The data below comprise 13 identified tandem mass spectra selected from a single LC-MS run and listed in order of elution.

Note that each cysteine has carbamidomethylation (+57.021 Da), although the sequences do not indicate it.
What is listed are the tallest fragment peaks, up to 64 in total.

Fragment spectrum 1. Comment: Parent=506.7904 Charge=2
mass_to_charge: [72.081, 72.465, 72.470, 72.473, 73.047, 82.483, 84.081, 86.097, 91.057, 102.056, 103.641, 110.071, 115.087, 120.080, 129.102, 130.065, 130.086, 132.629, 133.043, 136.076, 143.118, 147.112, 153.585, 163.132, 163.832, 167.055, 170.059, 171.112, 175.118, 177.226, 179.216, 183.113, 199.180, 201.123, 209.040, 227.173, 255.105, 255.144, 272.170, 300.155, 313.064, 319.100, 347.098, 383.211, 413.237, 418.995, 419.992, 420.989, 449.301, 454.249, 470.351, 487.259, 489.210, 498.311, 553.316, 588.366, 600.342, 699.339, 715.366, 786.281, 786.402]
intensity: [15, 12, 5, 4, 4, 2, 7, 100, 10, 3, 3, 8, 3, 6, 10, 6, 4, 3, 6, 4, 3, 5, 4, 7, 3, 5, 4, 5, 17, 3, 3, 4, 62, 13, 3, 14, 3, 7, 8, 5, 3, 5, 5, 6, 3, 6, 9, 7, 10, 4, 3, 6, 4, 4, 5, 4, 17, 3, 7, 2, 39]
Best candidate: LIADLSQPR
Conf.: secure
PTMs: none
Theoretical neutral mass: 1011.5713 Da
Error: -5.0 ppm
Intensity explained: 56%
Cleavages seen: 6 of 8
Protein: Putative Oxidoreductase with FAD/NAD(P)-binding domain (NITMOv2_2036, A0A0K2GBY1)
Position in protein: 264-272
Species: Nitrospira moscoviensis
Residues whose order the peaks leave open: S6-Q7
What each peak is: 175.118 y1, 272.170 y2, 487.259 y4, 600.342 y5, 715.366 y6, 786.402 y7, 227.173 b2, 413.237 b4, 255.144 y2-NH3, 199.180 a2, 183.113 LS-H2O internal, 201.123 LS internal, 300.155 IAD internal, 86.097 immonium L/I

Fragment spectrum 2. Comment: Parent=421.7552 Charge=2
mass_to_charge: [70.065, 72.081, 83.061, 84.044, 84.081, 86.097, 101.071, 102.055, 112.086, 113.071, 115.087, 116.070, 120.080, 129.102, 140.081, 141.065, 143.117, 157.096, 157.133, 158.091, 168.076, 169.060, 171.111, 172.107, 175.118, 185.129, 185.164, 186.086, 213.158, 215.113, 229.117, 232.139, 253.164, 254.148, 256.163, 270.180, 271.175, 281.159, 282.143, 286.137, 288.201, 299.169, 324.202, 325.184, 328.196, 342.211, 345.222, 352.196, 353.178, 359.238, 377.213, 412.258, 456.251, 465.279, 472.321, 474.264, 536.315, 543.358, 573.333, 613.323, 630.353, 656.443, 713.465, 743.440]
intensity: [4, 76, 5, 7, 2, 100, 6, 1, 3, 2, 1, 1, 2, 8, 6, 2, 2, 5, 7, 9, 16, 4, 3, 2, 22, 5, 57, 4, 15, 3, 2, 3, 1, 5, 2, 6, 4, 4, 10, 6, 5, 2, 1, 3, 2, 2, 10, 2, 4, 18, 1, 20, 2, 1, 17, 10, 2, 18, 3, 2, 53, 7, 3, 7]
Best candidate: VLGVELGR
Conf.: secure
PTMs: none
Theoretical neutral mass: 841.5022 Da
Error: -7.5 ppm
Intensity explained: 67%
Cleavages seen: 7 of 7
Protein: Ferredoxin--NAD(+) reductase (NITMOv2_1384, A0A0K2GA10)
Position in protein: 309-316
Species: Nitrospira moscoviensis
Residues whose order the peaks leave open: none
What each peak is: 175.118 y1, 232.139 y2, 345.222 y3, 474.264 y4, 573.333 y5, 630.353 y6, 743.440 y7, 213.158 b2, 270.180 b3, 158.091 y1-NH3, 215.113 y2-NH3, 328.196 y3-NH3, 456.251 y4-H2O, 613.323 y6-NH3, 185.164 a2, 129.102 GV-CO internal, 143.117 LG-CO internal, 157.096 GV internal, 171.111 LG internal, 229.117 VE internal, 286.137 GVE internal, 72.081 immonium V, 84.044 immonium E-H2O, 86.097 immonium L/I, 102.055 immonium E, 112.086 immonium R-NH3
Apparently also in the isolation window: QGLALALR (2+, m/z 421.26): 186.086 b2, 288.201 y2, 299.169 b3, 359.238 y3, 472.321 y4, 543.358 y5, 656.443 y6, 713.465 y7

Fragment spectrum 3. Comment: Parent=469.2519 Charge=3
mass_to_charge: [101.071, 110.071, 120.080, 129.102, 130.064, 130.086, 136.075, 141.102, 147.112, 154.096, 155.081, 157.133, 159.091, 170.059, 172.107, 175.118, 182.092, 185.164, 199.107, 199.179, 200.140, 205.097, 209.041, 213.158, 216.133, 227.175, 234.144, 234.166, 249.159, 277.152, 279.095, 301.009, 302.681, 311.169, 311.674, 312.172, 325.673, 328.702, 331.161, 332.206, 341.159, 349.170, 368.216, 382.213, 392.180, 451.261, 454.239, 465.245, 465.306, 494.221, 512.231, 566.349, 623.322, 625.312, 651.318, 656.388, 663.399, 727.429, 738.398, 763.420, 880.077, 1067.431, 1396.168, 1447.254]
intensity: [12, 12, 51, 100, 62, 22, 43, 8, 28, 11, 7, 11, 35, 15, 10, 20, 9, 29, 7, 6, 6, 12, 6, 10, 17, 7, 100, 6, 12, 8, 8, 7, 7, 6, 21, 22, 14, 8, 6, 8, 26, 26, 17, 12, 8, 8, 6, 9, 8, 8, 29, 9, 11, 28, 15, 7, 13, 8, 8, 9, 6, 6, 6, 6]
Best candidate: QAKPGWLLYDSK
Conf.: secure
PTMs: none
Theoretical neutral mass: 1404.7402 Da
Error: -4.5 ppm
Intensity explained: 59%
Cleavages seen: 6 of 11
Protein: ATP-binding protein (NITMOv2_0506, A0A0K2G8N2)
Position in protein: 38-49
Species: Nitrospira moscoviensis
Residues whose order the peaks leave open: Q1-W6
What each peak is: 147.112 y1, 234.144 y2, 349.170 y3, 512.231 y4, 625.312 y5, 738.398 y6, 129.102 y1-H2O, 130.086 y1-NH3, 216.133 y2-H2O, 331.161 y3-H2O, 494.221 y4-H2O, 182.092 b2-H2O, 311.169 b3-NH3, 465.245 b5-NH3, 651.318 b6-NH3, 325.673 b6-H2O^2+, 763.420 b7-H2O, 382.213 b7-H2O^2+, 101.071 a1, 172.107 a2, 155.081 PG internal, 199.179 LL-CO internal, 200.140 AK internal, 227.175 LL internal, 249.159 LY-CO internal, 277.152 LY internal, 279.095 YD internal, 341.159 PGW internal, 392.180 LYD internal, 454.239 PGWL internal, 136.075 immonium Y, 159.091 immonium W

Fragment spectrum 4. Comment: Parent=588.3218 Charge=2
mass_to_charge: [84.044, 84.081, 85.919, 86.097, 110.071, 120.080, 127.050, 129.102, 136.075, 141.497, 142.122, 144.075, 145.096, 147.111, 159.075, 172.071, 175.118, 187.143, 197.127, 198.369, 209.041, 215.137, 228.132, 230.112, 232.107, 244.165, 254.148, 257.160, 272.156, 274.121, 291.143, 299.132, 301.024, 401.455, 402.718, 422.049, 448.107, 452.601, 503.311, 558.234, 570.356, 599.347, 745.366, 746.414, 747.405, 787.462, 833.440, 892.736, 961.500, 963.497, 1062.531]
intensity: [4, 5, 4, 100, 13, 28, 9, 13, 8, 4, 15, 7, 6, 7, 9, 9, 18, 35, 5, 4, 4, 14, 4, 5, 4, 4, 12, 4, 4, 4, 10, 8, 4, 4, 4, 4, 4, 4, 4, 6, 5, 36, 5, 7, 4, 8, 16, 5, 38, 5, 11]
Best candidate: ITGASFPEVVR
Conf.: secure
PTMs: none
Theoretical neutral mass: 1174.6346 Da
Error: -4.7 ppm
Intensity explained: 63%
Cleavages seen: 7 of 10
Protein: DNA primase (dnaG, A0A0K2G8I1)
Position in protein: 78-88
Species: Nitrospira moscoviensis
Residues whose order the peaks leave open: P7-V10
What each peak is: 175.118 y1, 599.347 y5, 746.414 y6, 833.440 y7, 961.500 y9, 1062.531 y10, 215.137 b2, 272.156 b3, 257.160 y2-NH3, 197.127 b2-H2O, 254.148 b3-H2O, 187.143 a2, 244.165 a3, 159.075 TG internal, 230.112 TGA internal, 84.044 immonium E-H2O, 86.097 immonium L/I, 120.080 immonium F

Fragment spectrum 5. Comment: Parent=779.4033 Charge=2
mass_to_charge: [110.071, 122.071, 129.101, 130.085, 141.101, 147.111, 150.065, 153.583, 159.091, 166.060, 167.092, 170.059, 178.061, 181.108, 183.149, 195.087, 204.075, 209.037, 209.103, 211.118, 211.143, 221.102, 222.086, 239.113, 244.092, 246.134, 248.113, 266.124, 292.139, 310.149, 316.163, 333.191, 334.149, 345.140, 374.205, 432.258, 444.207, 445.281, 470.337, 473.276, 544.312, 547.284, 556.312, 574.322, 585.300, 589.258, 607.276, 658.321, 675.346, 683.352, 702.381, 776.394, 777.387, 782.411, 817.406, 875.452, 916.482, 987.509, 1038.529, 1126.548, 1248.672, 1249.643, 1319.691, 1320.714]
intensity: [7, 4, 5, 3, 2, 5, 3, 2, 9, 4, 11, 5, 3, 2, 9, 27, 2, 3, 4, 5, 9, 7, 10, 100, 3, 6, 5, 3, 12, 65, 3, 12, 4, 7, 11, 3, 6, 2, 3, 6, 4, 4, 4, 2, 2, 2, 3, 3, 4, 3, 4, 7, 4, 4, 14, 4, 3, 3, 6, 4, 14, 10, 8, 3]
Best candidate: THAPIYVTQDVWK
Conf.: secure
PTMs: none
Theoretical neutral mass: 1556.7987 Da
Error: -4.3 ppm
Intensity explained: 71%
Cleavages seen: 10 of 12
Protein: BFN domain-containing protein (NITMOv2_1763, A0A0K2GB60)
Position in protein: 126-138
Species: Nitrospira moscoviensis
Residues whose order the peaks leave open: T1-H2, P4-I5
What each peak is: 147.111 y1, 333.191 y2, 432.258 y3, 547.284 y4, 675.346 y5, 776.394 y6, 875.452 y7, 1038.529 y8, 1248.672 y10, 1319.691 y11, 239.113 b2, 310.149 b3, 683.352 b6, 782.411 b7, 1126.548 b10, 129.101 y1-H2O, 130.085 y1-NH3, 316.163 y2-NH3, 658.321 y5-NH3, 221.102 b2-H2O, 292.139 b3-H2O, 211.118 a2, 181.108 HA-CO internal, 183.149 PI-CO internal, 209.103 HA internal, 211.143 PI internal, 244.092 QD internal, 345.140 TQD internal, 374.205 PIY internal, 444.207 VTQD internal, 473.276 PIYV internal, 574.322 PIYVT internal, 702.381 PIYVTQ internal, 110.071 immonium H, 159.091 immonium W

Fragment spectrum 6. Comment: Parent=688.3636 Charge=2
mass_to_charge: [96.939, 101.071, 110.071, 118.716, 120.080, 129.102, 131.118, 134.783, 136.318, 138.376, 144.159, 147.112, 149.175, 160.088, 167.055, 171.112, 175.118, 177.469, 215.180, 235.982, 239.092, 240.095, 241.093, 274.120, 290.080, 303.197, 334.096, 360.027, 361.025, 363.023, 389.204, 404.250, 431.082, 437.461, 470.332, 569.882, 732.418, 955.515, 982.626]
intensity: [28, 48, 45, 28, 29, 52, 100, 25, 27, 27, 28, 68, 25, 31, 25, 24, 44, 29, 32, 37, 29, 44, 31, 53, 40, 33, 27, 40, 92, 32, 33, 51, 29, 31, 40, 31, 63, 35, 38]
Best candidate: LCEQISQITGVK
Conf.: probable
PTMs: only the fixed ones
Theoretical neutral mass: 1374.7177 Da
Error: -3.7 ppm
Intensity explained: 24%
Cleavages seen: 5 of 11
Protein: Na+-translocating membrane potential-generating system MpsC domain-containing protein (NITMOv2_4852, A0A0K2GJU0)
Position in protein: 82-93
Species: Nitrospira moscoviensis
Residues whose order the peaks leave open: L1-C2, E3-I5, S6-I8, G10-V11
What each peak is: 147.112 y1, 303.197 y3, 404.250 y4, 732.418 y7, 274.120 b2, 129.102 y1-H2O, 101.071 immonium Q

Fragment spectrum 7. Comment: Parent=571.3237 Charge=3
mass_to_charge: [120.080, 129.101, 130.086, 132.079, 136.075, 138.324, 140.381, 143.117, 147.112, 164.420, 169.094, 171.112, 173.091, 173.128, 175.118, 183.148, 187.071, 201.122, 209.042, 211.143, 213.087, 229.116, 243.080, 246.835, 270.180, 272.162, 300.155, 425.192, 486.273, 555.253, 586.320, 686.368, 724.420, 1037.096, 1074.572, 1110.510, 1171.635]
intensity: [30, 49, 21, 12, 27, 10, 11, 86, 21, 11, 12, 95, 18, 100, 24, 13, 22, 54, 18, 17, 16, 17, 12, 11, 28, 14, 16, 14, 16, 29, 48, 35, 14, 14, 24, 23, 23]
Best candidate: GLVAVTPPYKPALEEK
Conf.: probable
PTMs: none
Theoretical neutral mass: 1710.9556 Da
Error: -3.7 ppm
Intensity explained: 62%
Cleavages seen: 6 of 15
Protein: Glutathionylspermidine synthase pre-ATP-grasp-like domain-containing protein (NITMOv2_4077, A0A0K2GHR0)
Position in protein: 282-297
Species: Nitrospira moscoviensis
Residues whose order the peaks leave open: G1-L2, A4-T6, P8-K10, P11-E15
What each peak is: 147.112 y1, 686.368 y6, 1074.572 y9, 1171.635 y10, 586.320 y10^2+, 171.112 b2, 270.180 b3, 129.101 y1-H2O, 130.086 y1-NH3, 143.117 a2, 169.094 PA internal, 173.128 VT-CO internal, 201.122 VT internal, 136.075 immonium Y

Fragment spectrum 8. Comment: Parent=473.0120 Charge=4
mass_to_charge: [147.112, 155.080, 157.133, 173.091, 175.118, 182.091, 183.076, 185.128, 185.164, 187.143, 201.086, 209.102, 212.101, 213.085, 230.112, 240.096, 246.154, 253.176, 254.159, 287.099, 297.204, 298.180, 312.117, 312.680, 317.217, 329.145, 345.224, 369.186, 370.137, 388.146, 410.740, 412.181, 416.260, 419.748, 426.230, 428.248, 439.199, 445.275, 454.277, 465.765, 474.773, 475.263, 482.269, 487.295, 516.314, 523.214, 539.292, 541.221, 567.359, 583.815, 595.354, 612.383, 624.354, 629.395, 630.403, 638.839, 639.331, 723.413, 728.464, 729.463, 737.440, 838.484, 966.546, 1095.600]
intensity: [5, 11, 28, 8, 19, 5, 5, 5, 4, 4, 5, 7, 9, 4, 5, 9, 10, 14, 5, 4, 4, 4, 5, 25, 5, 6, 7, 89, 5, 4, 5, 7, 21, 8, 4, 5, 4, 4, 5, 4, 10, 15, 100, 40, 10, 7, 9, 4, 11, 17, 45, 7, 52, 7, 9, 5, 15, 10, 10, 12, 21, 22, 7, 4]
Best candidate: RPDLLQAEQTLHAAVAR
Conf.: secure
PTMs: none
Theoretical neutral mass: 1888.0279 Da
Error: -4.8 ppm
Intensity explained: 75%
Cleavages seen: 14 of 16
Protein: RND efflux system, outer membrane factor lipoprotein (ttgC, A0A0K2G6B8)
Position in protein: 287-303
Species: Nitrospira moscoviensis
Residues whose order the peaks leave open: R1-P2, A7-E8
What each peak is: 175.118 y1, 246.154 y2, 345.224 y3, 416.260 y4, 487.295 y5, 624.354 y6, 312.680 y6^2+, 737.440 y7, 838.484 y8, 419.748 y8^2+, 966.546 y9, 583.815 y11^2+, 254.159 b2, 369.186 b3, 482.269 b4, 595.354 b5, 298.180 b5^2+, 723.413 b6, 410.740 y8-H2O^2+, 474.773 y9-H2O^2+, 475.263 y9-NH3^2+, 539.292 y10-H2O^2+, 638.839 y12-H2O^2+, 639.331 y12-NH3^2+, 454.277 a4, 567.359 a5, 173.091 AE-CO internal, 183.076 AE-H2O internal, 201.086 AE internal, 209.102 HA internal, 212.101 QT-H2O internal, 213.085 PD internal, 230.112 QT internal, 329.145 QAE internal

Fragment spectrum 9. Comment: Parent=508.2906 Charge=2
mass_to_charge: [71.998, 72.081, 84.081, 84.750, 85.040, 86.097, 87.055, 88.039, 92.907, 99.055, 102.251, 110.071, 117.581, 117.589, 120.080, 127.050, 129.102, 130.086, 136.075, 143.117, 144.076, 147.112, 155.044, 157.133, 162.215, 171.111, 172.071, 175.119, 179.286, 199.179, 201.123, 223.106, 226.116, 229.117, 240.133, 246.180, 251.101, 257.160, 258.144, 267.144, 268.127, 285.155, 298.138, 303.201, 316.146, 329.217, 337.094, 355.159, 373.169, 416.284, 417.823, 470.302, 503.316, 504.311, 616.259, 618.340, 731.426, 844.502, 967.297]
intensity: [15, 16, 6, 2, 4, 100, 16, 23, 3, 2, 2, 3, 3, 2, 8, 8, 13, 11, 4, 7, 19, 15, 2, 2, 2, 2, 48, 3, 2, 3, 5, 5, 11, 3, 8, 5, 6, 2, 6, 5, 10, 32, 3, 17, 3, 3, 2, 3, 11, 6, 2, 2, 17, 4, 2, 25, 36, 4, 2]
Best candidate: NGLLDSLGVK
Conf.: secure
PTMs: none
Theoretical neutral mass: 1014.5710 Da
Error: -4.2 ppm
Intensity explained: 81%
Cleavages seen: 8 of 9
Protein: Glutamate synthase [NADPH] small chain (gltD, A0A0K2GGQ9)
Position in protein: 407-416
Species: Nitrospira moscoviensis
Residues whose order the peaks leave open: N1-G2
What each peak is: 147.112 y1, 246.180 y2, 303.201 y3, 416.284 y4, 503.316 y5, 618.340 y6, 731.426 y7, 844.502 y8, 172.071 b2, 285.155 b3, 129.102 y1-H2O, 130.086 y1-NH3, 155.044 b2-NH3, 267.144 b3-H2O, 268.127 b3-NH3, 87.055 a1, 144.076 a2, 257.160 a3, 143.117 GL-CO internal, 171.111 GL internal, 201.123 SL internal, 229.117 LD internal, 240.133 SLG-H2O internal, 258.144 SLG internal, 298.138 LDS-H2O internal, 316.146 LDS internal, 373.169 DSLG internal, 72.081 immonium V, 84.081 immonium K-NH3, 86.097 immonium L/I, 88.039 immonium D

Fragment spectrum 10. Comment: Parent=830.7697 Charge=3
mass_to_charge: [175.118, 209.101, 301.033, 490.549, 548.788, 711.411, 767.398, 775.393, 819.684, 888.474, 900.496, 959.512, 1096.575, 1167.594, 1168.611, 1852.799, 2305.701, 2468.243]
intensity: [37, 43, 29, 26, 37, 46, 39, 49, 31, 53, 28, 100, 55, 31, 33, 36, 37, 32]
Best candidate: IRDALAAVEQQQAHALTAAEVER
Conf.: probable
PTMs: none
Theoretical neutral mass: 2489.2986 Da
Error: -4.6 ppm
Intensity explained: 56%
Cleavages seen: 6 of 22
Protein: Chromosome partition protein Smc (smc, A0A0K2G869)
Position in protein: 297-319
Species: Nitrospira moscoviensis
Residues whose order the peaks leave open: I1-A7, V8-A13, T17-E22
What each peak is: 175.118 y1, 775.393 y7, 888.474 y8, 959.512 y9, 1096.575 y10, 548.788 y10^2+, 711.411 b7, 209.101 AH internal

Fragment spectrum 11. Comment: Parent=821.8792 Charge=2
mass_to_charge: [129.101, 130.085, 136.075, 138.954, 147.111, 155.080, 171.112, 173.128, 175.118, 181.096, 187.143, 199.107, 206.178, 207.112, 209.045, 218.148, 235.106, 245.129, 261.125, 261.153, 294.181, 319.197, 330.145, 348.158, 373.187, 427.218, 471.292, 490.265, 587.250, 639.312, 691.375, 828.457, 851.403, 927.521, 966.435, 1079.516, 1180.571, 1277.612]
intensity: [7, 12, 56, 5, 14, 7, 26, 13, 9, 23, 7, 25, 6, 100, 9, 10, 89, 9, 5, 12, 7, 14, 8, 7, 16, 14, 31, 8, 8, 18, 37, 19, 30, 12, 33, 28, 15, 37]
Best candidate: AYMPTIDCPFQTAK
Conf.: secure
PTMs: only the fixed ones
Theoretical neutral mass: 1641.7531 Da
Error: -5.6 ppm
Intensity explained: 80%
Cleavages seen: 10 of 13
Protein: Metallophosphoesterase (NITMOv2_4169, A0A0K2GI66)
Position in protein: 120-133
Species: Nitrospira moscoviensis
Residues whose order the peaks leave open: A1-Y2, P9-Q11
What each peak is: 147.111 y1, 218.148 y2, 319.197 y3, 691.375 y6, 851.403 y7, 966.435 y8, 1079.516 y9, 1180.571 y10, 1277.612 y11, 639.312 y11^2+, 235.106 b2, 129.101 y1-H2O, 130.085 y1-NH3, 207.112 a2, 171.112 PT-CO internal, 181.096 PT-H2O internal, 199.107 PT internal, 245.129 PF internal, 330.145 MPT internal, 373.187 PFQ internal, 427.218 PTID internal, 587.250 PTIDC internal, 136.075 immonium Y

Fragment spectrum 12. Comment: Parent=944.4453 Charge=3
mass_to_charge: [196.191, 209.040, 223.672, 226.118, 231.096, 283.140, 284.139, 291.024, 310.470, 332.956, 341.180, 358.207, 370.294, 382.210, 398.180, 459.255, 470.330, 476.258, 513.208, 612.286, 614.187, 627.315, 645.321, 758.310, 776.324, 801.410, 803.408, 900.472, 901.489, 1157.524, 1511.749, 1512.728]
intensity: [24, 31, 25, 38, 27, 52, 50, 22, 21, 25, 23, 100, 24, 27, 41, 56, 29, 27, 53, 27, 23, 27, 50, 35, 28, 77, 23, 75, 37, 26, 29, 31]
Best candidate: TESGCQIGPQVYPWNDVVGVGETPNK
Conf.: probable
PTMs: only the fixed ones
Theoretical neutral mass: 2830.3232 Da
Error: -3.2 ppm
Intensity explained: 69%
Cleavages seen: 9 of 25
Protein: Uncharacterized protein (NITMOv2_0183, A0A0K2G6Q0)
Position in protein: 30-55
Species: Nitrospira moscoviensis
Residues whose order the peaks leave open: T1-E2, S3-I7, G8-V11, P13-V17, G19-V20, G21-E22, P24-K26
What each peak is: 358.207 y3, 459.255 y4, 645.321 y6, 801.410 y8, 900.472 y9, 1511.749 y14, 231.096 b2, 776.324 b7, 1157.524 b11, 341.180 y3-NH3, 627.315 y6-H2O, 758.310 b7-H2O, 226.118 PQ internal, 283.140 GPQ internal, 284.139 PW internal, 382.210 GPQV internal, 398.180 PWN internal, 513.208 PWND internal

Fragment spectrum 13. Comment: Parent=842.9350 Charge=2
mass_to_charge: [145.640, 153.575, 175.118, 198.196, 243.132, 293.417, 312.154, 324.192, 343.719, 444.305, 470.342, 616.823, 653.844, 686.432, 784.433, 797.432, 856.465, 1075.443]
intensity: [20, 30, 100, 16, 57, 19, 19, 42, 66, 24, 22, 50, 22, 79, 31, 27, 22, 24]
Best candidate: [Gln->pyro-Glu]-QVLESCLADLELRR
Conf.: probable
PTMs: cyclisation to pyroglutamate on the N-terminus
Theoretical neutral mass: 1683.8614 Da
Error: -3.5 ppm
Intensity explained: 57%
Cleavages seen: 5 of 13
Protein: CBS domain-containing protein (NITMOv2_1283, A0A0K2G9R5)
Position in protein: 128-141
Species: Nitrospira moscoviensis
Residues whose order the peaks leave open: Q1-L3, S5-D9, L10-E11, L12-R13
What each peak is: 175.118 y1, 444.305 y3, 686.432 y5, 616.823 y10^2+, 324.192 b3, 784.433 y6-NH3, 243.132 LE internal

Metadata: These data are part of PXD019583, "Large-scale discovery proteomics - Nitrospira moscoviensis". The sample under study is from Nitrospira moscoviensis. Sample conditions: run type: fraction series; strain: M-1; genome: NZ_CP011801.1; material: cells; medium: NOB mineral salts medium with nitrite; setting: membrane bioreactor, steady state; extract: soluble protein fraction, high pH reversed-phase fractionated; fraction: high pH fraction 5. The peptides result from digestion with trypsin. Spectrometer: Q Exactive.